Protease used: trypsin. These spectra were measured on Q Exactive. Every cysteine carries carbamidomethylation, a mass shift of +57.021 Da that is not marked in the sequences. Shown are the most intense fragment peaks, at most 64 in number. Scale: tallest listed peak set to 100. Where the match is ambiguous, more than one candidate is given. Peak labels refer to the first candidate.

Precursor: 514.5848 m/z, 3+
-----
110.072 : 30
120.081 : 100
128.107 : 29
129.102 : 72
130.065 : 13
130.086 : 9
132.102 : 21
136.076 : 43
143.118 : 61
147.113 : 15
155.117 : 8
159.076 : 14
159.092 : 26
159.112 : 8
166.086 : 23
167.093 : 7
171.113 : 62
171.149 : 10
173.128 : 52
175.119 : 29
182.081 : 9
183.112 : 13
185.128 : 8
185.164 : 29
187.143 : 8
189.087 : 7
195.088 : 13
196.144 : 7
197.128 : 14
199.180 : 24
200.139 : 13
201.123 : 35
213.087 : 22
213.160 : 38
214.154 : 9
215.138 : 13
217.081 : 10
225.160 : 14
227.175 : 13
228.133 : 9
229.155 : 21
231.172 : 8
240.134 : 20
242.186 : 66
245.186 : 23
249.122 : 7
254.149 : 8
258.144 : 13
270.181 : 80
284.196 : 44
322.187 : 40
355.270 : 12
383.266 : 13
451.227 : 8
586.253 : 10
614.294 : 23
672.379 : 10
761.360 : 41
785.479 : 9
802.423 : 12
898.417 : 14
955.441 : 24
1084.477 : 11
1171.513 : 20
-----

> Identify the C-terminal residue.
Arginine, i.e. R.

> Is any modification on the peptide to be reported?
Modifications to report: none.

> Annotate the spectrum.
175.12 (y1) | 322.19 (y2) | 451.23 (y3) | 614.29 (y4) | 761.36 (y5) | 898.42 (y6) | 955.44 (y7) | 1084.48 (y8) | 1171.51 (y9) | 201.12 (b2) | 258.14 (b3) | 183.11 (b2-H2O) | 240.13 (b3-H2O) | 173.13 (a2) | 110.07 (imm H) | 120.08 (imm F) | 136.08 (imm Y)

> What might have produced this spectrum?
VTGLSEGHFYEFR
Confidence: high

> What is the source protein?
Titin isoform X1 (ttn.1, A0AC58GHJ4), residues 19306 to 19318.

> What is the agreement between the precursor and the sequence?
The mass error is +1.0 ppm, as the calculated m/z is 514.5843.

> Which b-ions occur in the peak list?
b2 and b3.

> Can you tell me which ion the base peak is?
m/z 120.081 is identified as imm F, representing the immonium ion of phenylalanine.